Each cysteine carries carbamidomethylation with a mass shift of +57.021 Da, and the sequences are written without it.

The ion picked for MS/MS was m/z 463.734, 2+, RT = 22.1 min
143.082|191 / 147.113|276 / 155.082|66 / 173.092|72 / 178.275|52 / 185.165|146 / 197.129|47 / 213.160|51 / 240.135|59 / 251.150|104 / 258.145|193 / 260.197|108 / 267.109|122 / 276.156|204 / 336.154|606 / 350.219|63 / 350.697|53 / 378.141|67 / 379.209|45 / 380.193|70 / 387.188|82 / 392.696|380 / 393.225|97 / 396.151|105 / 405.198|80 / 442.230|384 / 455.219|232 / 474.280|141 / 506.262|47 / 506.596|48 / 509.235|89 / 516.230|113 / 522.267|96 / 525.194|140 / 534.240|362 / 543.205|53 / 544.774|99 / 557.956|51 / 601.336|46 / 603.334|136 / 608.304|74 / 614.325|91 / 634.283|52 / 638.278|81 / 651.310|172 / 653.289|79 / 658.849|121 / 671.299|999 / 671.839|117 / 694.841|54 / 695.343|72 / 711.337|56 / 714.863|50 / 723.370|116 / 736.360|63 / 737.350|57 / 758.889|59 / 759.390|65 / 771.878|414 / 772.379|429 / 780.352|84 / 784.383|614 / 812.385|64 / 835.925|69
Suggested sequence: [+43.0058]-VLHEEEK
Conf.: high
Elemental formula: C39H63N11O15
Calculated monoisotopic mass: 925.4505 Da
Bonds covered: 6 of 6
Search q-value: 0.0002
Neutral mass: 925.453 Da
Order taken from the database: none
What each peak is: y(1) 147.113, y(2) 276.156, y(3) 405.198, y(4) 534.240, y(5) 671.299, y(5)++ 336.154, y(6) 784.383, y(6)++ 392.696, b(1) 143.082, b(3) 393.225, b(4) 522.267, b(5) 651.310, b(6) 780.352, y(2)-H2O 258.145, y(3)-H2O 387.188, y(4)-H2O 516.230, y(5)-H2O 653.289, p-NH3++ 455.219, int(LH) 251.150, int(HE) 267.109, int(HEE-H2O) 378.141, int(LHE) 380.193, int(HEE) 396.151, int(LHEE) 509.235, int(HEEE) 525.194

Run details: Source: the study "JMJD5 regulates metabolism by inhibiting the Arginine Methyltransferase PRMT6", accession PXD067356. Species listed for the study: Homo sapiens and Mus musculus. Experimental condition: genotype: JMJD5 wild type. The proteins had been digested by trypsin. Mass spectrometer: Orbitrap Fusion Lumos. Fragmentation method: HCD.